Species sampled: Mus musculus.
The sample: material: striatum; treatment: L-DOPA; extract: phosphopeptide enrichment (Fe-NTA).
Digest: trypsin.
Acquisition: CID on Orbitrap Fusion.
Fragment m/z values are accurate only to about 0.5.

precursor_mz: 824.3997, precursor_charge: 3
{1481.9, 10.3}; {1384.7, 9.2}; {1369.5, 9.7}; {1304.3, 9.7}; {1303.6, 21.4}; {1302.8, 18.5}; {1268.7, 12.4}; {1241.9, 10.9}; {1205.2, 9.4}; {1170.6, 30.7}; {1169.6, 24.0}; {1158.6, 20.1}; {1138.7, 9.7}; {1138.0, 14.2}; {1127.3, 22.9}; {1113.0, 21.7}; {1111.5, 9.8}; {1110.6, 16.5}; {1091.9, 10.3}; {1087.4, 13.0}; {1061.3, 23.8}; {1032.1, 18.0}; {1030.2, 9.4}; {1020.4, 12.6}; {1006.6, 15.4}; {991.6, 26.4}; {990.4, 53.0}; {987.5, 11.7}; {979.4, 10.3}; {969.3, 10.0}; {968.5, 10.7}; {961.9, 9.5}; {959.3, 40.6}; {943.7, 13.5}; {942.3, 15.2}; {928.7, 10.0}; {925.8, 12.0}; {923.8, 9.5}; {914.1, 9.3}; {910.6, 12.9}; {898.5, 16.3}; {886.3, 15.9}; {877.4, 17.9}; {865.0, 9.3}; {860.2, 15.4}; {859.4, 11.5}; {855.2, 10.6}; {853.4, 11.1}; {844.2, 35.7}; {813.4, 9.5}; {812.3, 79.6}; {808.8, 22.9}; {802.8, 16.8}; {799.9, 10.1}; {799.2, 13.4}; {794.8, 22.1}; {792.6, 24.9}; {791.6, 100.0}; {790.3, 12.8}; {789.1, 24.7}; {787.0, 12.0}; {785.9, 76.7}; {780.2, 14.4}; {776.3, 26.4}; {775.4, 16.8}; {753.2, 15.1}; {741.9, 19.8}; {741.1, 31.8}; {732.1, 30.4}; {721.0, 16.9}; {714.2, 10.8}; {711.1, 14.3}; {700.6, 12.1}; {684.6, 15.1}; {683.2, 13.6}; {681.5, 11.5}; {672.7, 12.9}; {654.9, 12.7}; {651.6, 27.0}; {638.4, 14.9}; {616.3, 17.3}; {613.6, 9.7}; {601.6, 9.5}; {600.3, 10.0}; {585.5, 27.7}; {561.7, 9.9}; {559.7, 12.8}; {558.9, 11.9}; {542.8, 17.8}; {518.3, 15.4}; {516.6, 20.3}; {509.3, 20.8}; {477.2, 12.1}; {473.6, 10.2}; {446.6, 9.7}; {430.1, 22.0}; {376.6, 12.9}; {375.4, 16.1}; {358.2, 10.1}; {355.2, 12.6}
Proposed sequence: [+229.1629]-YSQAPTLPSGAPLDPY[+79.9663]GAGSGR
P(correct): 0.70
Runners-up: [+229.1629]-YSQAPTLPSGAPLDPYGAGS[+79.9663]GR 0.20
Same sequence; the site is what is uncertain.
Protein's organism: Mus musculus
Fragment matches (best match): 844.2 y8, 959.3 y9, 741.1 y15 2+, 776.3 b5, 877.4 b6, 990.4 b7, 430.1 y5-NH3, 942.3 y9-NH3, 859.4 b6-H2O